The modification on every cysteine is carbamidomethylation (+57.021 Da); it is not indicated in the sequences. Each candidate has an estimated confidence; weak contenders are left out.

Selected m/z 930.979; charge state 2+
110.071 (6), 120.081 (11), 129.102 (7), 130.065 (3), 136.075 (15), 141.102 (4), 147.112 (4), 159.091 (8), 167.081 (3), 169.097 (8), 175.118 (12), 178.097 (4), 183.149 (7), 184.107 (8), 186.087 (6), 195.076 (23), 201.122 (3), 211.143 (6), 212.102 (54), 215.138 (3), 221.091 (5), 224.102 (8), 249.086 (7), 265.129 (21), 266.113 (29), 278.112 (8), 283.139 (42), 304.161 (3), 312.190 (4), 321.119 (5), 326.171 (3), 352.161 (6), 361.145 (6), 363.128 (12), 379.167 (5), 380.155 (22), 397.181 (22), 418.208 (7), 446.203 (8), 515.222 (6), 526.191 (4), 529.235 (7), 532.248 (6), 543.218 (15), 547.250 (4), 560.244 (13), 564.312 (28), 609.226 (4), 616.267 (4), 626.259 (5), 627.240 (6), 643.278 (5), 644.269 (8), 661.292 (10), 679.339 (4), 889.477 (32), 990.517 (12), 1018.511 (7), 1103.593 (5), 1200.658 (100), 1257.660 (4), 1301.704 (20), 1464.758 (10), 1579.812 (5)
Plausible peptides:
1. NPANYTPLTPIDFIER [very high]
Elemental formula: C85H129N21O26
Theoretical neutral mass: 1859.9418 Da
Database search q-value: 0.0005
Peak identities:
Imm-F: 120.081
Imm-Y: 136.075
PA-CO internal: 141.102
PA internal: 169.097
y1: 175.118
PL-CO internal: 183.149
a2: 184.107
AN internal: 186.087
b2-NH3: 195.076
PL internal: 211.143
b2: 212.102
LT internal: 215.138
b3-H2O: 265.129
b3-NH3: 266.113
NY internal: 278.112
b3: 283.139
y2: 304.161
TPL internal: 312.190
PID internal: 326.171
b4-H2O: 379.167
b4-NH3: 380.155
b4: 397.181
PANY internal: 446.203
a5: 532.248
b5-NH3: 543.218
PANYT internal: 547.250
b5: 560.244
y4: 564.312
b6-H2O: 643.278
b6-NH3: 644.269
b6: 661.292
y5: 679.339
y7: 889.477
y8: 990.517
y10: 1200.658
y11: 1301.704
y12: 1464.758

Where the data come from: Proteolysis: trypsin. Spectra from Q Exactive. The peak lists were processed by MaxQuant, which moves fragments of known charge to their 1+ m/z.